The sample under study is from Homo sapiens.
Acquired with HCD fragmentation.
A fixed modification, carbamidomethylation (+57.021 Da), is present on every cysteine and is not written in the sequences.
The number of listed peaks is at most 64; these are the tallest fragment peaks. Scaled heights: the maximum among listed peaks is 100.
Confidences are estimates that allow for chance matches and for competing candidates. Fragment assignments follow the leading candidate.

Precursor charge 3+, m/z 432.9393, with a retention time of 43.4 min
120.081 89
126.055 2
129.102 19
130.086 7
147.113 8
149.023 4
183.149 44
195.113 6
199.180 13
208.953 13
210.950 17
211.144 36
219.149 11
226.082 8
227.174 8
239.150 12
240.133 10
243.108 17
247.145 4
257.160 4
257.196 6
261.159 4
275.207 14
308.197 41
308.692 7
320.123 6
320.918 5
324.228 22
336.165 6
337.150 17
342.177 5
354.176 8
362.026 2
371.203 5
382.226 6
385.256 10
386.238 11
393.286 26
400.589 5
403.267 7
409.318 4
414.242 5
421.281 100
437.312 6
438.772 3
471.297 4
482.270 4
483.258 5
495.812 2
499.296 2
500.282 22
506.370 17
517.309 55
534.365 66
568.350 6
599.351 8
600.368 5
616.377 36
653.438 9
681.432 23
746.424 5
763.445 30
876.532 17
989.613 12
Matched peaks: Imm-F = 120.081, y1-H2O = 129.102, y1-NH3 = 130.086, y1 = 147.113, int(PI-CO) = 183.149, b2 = 195.113, int(II-CO) = 199.180, int(PI) = 211.144, int(FV-CO) = 219.149, int(II) = 227.174, int(NQ) = 243.108, int(FV) = 247.145, int(QK) = 257.160, y2-H2O = 257.196, int(IF) = 261.159, y2 = 275.207, b3 = 308.197, y5++ = 308.692, int(PII) = 324.228, int(VNQ) = 342.177, int(NQK) = 371.203, y6++ = 382.226, y3-H2O = 385.256, y3-NH3 = 386.238, a4 = 393.286, y10+++ = 400.589, y3 = 403.267, b4 = 421.281, int(PIII) = 437.312, y7++ = 438.772, y4-H2O = 499.296, y4-NH3 = 500.282, a5 = 506.370, y4 = 517.309, b5 = 534.365, y5-NH3 = 599.351, y5 = 616.377, a6 = 653.438, b6 = 681.432, y6-NH3 = 746.424, y6 = 763.445, y7 = 876.532, y8 = 989.613
Ranked matches:
* PPIIIFVNQKK (confident, 99%)
PTMs: none
Molecular formula: C63H105N15O14
Monoisotopic mass: 1295.7965 Da
Error: -0.4 ppm
Share of listed intensity explained: 86%
From protein: Probable ATP-dependent RNA helicase DDX23 (DDX23, Q9BUQ8)
Order taken from the database: none